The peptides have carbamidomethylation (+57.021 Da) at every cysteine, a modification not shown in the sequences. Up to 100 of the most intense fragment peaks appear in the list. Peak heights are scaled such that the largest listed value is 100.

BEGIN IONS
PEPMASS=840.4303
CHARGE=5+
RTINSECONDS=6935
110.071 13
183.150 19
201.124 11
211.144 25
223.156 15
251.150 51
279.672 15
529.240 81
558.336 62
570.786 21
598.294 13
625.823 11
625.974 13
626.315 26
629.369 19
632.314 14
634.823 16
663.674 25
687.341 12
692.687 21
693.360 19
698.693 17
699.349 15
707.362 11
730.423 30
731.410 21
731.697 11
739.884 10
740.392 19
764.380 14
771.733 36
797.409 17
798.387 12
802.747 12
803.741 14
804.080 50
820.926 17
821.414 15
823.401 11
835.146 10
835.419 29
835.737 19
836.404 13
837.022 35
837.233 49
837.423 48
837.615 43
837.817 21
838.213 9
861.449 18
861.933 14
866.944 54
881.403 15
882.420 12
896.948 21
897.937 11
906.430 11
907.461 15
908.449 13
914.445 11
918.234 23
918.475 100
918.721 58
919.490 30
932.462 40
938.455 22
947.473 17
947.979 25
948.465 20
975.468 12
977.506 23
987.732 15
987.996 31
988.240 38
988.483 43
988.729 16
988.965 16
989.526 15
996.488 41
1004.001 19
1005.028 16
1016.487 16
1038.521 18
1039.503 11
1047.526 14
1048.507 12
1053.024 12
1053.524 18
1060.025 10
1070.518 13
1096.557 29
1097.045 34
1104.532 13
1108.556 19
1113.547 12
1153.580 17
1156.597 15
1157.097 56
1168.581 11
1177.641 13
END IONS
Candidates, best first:
1. HLYDPKLGTDQPLDQATISLQMGTNKGASQAGMTAPGTKR - fairly high, 90%
PTMs: none
Formula: C178H293N53O60S2
Monoisotopic mass: 4197.0947 Da
Backbone bonds with an ion: 19 of 39
Source protein: Calponin-1 (CNN1, P51911)
Location: 187-226
Observed mass: 4197.115 Da
Order taken from the database: H1-L2, Y3-D4, P5-D10, P12-L13, Q15-A16, G23-Q30, P36-R40
Ions assigned: y9 918.475, b4 529.240, y5 558.336, y18^2 866.944, b2 251.150, y20^2 996.488, y19^2 932.462, precursor-17^5 837.022, y20-17^2 987.996, y7 730.423, y22^2 1096.557, b11-17^2 626.315, b17^2 M+1 947.979, PL internal 211.144, y29^3 977.506, b17-18^2 938.455, b16^2 896.948, b10^2 570.786, b18^2 1004.001, PL-28 internal 183.150, y6 629.369, b19-18^2 1038.521, y21^2 M+1 1053.524, y8 861.449, b14^2 797.409, b19^3 698.693, b17^2 947.473, b11^2 634.823, a2 223.156, y10 989.526, y5^2 279.672, y27^3 907.461, b19^2 1047.526, b30^3 1070.518, b16^3 598.294, immonium H 110.071, y24^3 802.747, y21^2 1053.024, b11-18^2 625.823, IS internal 201.124, b13^2 739.884

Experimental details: Source species: Homo sapiens. The digesting enzyme was trypsin. For these spectra the fragmentation method was HCD.